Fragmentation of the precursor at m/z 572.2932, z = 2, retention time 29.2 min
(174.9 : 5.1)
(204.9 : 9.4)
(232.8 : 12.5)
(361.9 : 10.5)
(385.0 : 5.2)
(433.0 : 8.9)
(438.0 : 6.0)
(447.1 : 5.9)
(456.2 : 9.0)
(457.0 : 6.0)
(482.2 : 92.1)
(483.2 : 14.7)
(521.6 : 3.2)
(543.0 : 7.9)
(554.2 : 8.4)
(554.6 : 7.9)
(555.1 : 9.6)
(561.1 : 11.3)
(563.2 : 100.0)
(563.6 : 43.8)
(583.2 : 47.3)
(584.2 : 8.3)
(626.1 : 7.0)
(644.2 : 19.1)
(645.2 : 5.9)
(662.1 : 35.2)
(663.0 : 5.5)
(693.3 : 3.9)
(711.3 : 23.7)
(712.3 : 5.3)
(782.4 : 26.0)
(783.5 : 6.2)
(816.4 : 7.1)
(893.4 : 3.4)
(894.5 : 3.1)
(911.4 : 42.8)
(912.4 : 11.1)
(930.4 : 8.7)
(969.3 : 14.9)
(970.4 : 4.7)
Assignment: TMEAQTPPIR
Estimated confidence: near certain, 99%
Elemental formula: C48H82N14O16S
Monoisotopic mass: 1142.5754 Da
Explained intensity: 83%
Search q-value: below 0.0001
Peaks accounted for:
174.9,y1
204.9,a2
232.8,b2
361.9,b3
385.0,y3
433.0,b4
447.1,y8-H2O^2
456.2,y8^2
482.2,y4
483.2,y4 13C
521.6,y9^2
543.0,b5-H2O
561.1,b5
563.2,precursor-H2O^2
583.2,y5
584.2,y5 13C
644.2,b6-H2O
662.1,b6
663.0,b6 13C
693.3,y6-H2O
711.3,y6
712.3,y6 13C
782.4,y7
783.5,y7 13C
893.4,y8-H2O
911.4,y8
912.4,y8 13C
969.3,b9
970.4,b9 13C

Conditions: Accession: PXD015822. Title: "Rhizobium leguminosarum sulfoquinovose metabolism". Sample: Rhizobium cf. leguminosarum. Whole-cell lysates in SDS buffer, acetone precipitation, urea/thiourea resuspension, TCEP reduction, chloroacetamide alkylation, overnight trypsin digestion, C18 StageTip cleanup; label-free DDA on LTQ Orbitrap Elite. Conditions of this sample: material: whole cell lysate; treatment: sulfoquinovose. The digest was prepared with trypsin. Instrument: LTQ Orbitrap Elite, CID. Fragment masses are of low resolution, good to about 0.5 m/z.